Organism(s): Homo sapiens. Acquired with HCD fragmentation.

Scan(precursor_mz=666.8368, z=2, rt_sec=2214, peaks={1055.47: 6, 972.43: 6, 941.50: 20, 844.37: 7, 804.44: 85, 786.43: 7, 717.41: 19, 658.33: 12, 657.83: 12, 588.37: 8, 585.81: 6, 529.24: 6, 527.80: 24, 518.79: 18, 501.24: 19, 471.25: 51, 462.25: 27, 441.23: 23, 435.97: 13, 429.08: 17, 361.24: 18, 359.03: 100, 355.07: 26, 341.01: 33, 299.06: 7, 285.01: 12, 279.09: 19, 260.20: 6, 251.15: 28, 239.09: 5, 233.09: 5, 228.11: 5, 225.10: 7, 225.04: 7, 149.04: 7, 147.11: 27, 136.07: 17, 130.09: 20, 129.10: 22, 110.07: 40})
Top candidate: YDLHSEVQTLK
Certainty: 0.99
Elemental formula: C59H93N15O20
Calculated monoisotopic mass: 1331.6721 Da
Precursor error: -9.8 ppm
Backbone bonds with an ion: 9 of 10
Taxon: Homo sapiens
Measured neutral mass: 1331.659 Da
Annotation:
| m/z | ion |
|---|---|
| 110.07 | imm. H |
| 129.10 | y1-H2O |
| 130.09 | y1-NH3 |
| 136.07 | imm. Y |
| 147.11 | y1 |
| 225.10 | internal HS |
| 251.15 | internal LH |
| 260.20 | y2 |
| 279.09 | b2 |
| 361.24 | y3 |
| 462.25 | y8-H2O^2 |
| 471.25 | y8^2 |
| 501.24 | a4 |
| 518.79 | y9-H2O^2 |
| 527.80 | y9^2 |
| 529.24 | b4 |
| 588.37 | y5 |
| 657.83 | precursor-H2O^2 |
| 658.33 | precursor-NH3^2 |
| 717.41 | y6 |
| 786.43 | y7-H2O |
| 804.44 | y7 |
| 844.37 | b7 |
| 941.50 | y8 |
| 972.43 | b8 |
| 1055.47 | b9-H2O |